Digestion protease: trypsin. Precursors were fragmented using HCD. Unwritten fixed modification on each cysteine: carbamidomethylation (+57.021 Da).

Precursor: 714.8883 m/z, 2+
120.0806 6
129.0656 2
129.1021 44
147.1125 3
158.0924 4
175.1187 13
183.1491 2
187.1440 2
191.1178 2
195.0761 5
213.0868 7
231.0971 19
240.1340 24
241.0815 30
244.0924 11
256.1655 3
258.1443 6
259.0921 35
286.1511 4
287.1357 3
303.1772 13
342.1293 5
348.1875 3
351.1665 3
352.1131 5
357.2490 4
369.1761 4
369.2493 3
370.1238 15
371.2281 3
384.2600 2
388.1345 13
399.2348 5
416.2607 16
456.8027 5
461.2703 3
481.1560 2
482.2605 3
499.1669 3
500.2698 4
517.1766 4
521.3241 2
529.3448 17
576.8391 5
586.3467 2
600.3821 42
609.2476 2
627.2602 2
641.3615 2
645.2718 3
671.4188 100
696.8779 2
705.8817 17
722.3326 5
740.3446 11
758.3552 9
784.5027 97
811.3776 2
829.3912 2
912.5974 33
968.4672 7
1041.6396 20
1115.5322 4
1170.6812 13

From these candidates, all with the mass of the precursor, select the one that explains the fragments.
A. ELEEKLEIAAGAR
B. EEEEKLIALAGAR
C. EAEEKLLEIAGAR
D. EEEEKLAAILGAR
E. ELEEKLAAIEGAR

Candidate D. The counts of b and y ions that match are 2 for A, 14 for B, 2 for C, 18 for D and 2 for E.

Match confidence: 99%
Fragment assignments: 129.0656 int(GA), 158.0924 y(1)-NH3, 175.1187 y(1), 231.0971 a(2), 240.1340 int(EK-H2O), 241.0815 b(2)-H2O, 256.1655 int(LAA), 258.1443 int(EK), 259.0921 b(2), 286.1511 y(3)-NH3, 303.1772 y(3), 369.2493 int(LAAI), 370.1238 b(3)-H2O, 371.2281 int(EKL), 384.2600 int(KLAA), 388.1345 b(3), 399.2348 y(4)-NH3, 416.2607 y(4), 456.8027 y(9)^2, 499.1669 b(4)-H2O, 500.2698 int(EEKL), 517.1766 b(4), 521.3241 y(10)^2, 529.3448 y(5), 576.8391 y(11)-H2O^2, 600.3821 y(6), 627.2602 b(5)-H2O, 641.3615 y(12)-H2O^2, 645.2718 b(5), 671.4188 y(7), 705.8817 p-H2O^2, 740.3446 b(6)-H2O, 758.3552 b(6), 784.5027 y(8), 811.3776 b(7)-H2O, 829.3912 b(7), 912.5974 y(9), 1041.6396 y(10), 1170.6812 y(11)